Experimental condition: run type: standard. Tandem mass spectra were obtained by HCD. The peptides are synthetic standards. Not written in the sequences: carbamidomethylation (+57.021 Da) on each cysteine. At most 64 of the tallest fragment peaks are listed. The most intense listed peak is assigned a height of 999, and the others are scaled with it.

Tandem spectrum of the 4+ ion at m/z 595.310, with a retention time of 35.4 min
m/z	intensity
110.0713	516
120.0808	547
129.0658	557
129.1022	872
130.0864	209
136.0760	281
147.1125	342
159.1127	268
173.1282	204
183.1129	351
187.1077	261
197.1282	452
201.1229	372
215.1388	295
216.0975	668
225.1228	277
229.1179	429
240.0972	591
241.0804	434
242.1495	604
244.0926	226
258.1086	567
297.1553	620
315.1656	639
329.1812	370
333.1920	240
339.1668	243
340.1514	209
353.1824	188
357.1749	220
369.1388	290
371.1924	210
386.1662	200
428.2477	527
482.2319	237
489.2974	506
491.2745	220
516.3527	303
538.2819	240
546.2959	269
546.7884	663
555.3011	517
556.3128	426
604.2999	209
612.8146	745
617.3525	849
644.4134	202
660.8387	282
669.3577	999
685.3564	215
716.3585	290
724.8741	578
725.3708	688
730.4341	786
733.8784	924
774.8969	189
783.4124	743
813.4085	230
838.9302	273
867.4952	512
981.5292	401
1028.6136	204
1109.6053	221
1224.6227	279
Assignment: VSQLQEQVELDQNHLQRWK, almost certain
Mods: none
Formula: C103H164N32O33
Cleavages seen: 17 of 18
Precursor neutral mass: 2377.211 Da
Labelled peaks: 110.0713 [H immonium]; 129.1022 [y1-H2O]; 130.0864 [y1-NH3]; 147.1125 [y1]; 159.1127 [a2]; 187.1077 [b2]; 201.1229 [internal VE-CO]; 216.0975 [internal SQ]; 229.1179 [internal VE]; 240.0972 [internal QE-H2O]; 242.1495 [internal QL]; 244.0926 [internal DQ]; 258.1086 [internal QE]; 297.1553 [b3-H2O]; 315.1656 [b3]; 329.1812 [internal SQL]; 333.1920 [y2]; 339.1668 [internal EQV-H2O]; 353.1824 [internal LQE-H2O]; 357.1749 [internal EQV]; 371.1924 [internal LQE]; 386.1662 [internal QEQ]; 428.2477 [b4]; 489.2974 [y3]; 491.2745 [y7++]; 546.7884 [y8-NH3++]; 555.3011 [y8++]; 556.3128 [b5]; 604.2999 [y9-NH3++]; 612.8146 [y9++]; 617.3525 [y4]; 660.8387 [y10-NH3++]; 669.3577 [y10++]; 685.3564 [b6]; 724.8741 [y11-H2O++]; 725.3708 [y11-NH3++]; 730.4341 [y5]; 733.8784 [y11++]; 774.8969 [y12-NH3++]; 783.4124 [y12++]; 813.4085 [b7]; 838.9302 [y13-NH3++]; 867.4952 [y6]; 981.5292 [y7]; 1109.6053 [y8]; 1224.6227 [y9]